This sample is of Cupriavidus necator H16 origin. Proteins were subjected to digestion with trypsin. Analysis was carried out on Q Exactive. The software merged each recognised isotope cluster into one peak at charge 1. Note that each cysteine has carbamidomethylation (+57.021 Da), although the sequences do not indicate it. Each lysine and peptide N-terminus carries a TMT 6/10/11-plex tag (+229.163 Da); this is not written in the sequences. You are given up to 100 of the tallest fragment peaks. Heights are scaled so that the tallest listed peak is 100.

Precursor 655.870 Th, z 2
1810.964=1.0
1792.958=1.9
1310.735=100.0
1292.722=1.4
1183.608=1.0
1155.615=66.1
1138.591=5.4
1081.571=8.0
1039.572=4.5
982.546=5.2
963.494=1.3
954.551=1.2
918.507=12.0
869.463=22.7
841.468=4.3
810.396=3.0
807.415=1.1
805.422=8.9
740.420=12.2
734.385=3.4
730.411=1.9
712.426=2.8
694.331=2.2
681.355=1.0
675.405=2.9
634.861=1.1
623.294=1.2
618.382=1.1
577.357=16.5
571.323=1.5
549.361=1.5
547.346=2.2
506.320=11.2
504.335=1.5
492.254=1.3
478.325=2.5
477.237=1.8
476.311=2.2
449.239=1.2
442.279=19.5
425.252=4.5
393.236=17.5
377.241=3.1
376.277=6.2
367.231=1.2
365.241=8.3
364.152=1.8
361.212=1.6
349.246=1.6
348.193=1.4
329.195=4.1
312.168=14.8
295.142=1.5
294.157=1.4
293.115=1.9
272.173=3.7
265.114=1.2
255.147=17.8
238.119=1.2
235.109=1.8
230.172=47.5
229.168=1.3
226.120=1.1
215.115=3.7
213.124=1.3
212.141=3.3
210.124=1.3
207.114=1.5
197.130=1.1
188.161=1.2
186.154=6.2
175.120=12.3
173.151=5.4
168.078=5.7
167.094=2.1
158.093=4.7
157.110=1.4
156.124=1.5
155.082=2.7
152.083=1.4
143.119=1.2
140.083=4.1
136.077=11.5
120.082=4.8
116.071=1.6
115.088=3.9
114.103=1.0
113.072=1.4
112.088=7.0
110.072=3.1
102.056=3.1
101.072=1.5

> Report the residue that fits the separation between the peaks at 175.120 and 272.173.
Delta = 97.053; match: proline (P) (residue mass 97.053).

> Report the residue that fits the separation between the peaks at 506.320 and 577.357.
Delta = 71.037; match: alanine (A) (residue mass 71.037).

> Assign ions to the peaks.
175.12 [y1], 272.17 [y2], 329.20 [y3], 442.28 [y4], 571.32 [y5], 734.39 [y6], 805.42 [y7], 918.51 [y8], 393.24 [b1], 506.32 [b2], 577.36 [b3], 740.42 [b4], 869.46 [b5], 982.55 [b6], 1039.57 [b7], 157.11 [y1-H2O], 158.09 [y1-NH3], 255.15 [y2-NH3], 312.17 [y3-NH3], 425.25 [y4-NH3], 365.24 [a1], 478.33 [a2], 549.36 [a3], 712.43 [a4], 841.47 [a5], 954.55 [a6], 1310.74 [prec], 348.19 [int. LAY], 364.15 [int. AYE], 477.24 [int. LAYE], 102.06 [immonium E], 112.09 [immonium R-NH3], 136.08 [immonium Y], 230.17 [intact tag]

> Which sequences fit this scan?
* YLAYELGPR, high, 99%

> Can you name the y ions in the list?
y1, y2, y3, y4, y5, y6, y7 and y8.

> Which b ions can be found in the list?
b1, b2, b3, b4, b5, b6 and b7.

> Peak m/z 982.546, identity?
m/z 982.546 is b6: the first 6 residues (YLAYEL), charge 1+.

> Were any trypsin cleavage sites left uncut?
Count: 0.